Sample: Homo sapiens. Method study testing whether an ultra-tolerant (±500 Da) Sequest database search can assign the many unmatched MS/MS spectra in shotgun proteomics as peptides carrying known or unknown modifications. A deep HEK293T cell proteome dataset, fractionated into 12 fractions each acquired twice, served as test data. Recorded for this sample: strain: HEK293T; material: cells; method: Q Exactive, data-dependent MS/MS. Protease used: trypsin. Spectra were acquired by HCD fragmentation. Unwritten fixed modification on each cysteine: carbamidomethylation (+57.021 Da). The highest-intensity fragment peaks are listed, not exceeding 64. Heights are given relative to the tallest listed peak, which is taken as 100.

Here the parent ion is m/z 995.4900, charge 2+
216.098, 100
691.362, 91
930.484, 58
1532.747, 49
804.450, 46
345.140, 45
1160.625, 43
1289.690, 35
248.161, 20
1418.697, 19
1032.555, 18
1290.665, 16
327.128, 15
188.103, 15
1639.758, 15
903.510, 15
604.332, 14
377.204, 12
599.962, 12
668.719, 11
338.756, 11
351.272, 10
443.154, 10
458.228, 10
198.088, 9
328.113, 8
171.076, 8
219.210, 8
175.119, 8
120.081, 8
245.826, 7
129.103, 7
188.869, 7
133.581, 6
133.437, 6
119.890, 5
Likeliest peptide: NTELNEEQEVISNLETK, 99%
PTMs: none
Elemental formula: C82H136N22O35
Monoisotopic mass: 1988.9538 Da
Explained intensity: 69%
Bonds covered: 12 of 16
Observed mass: 1988.965 Da
Stretches of unproven order: N1-T2, N13-L14, T16-K17
Identified fragments:
248.161: y2
377.204: y3
604.332: y5
691.362: y6
804.450: y7
903.510: y8
1032.555: y9
1160.625: y10
1418.697: y12
1532.747: y13
216.098: b2
345.140: b3
458.228: b4
129.103: y1-H2O
198.088: b2-H2O
327.128: b3-H2O
328.113: b3-NH3
188.103: a2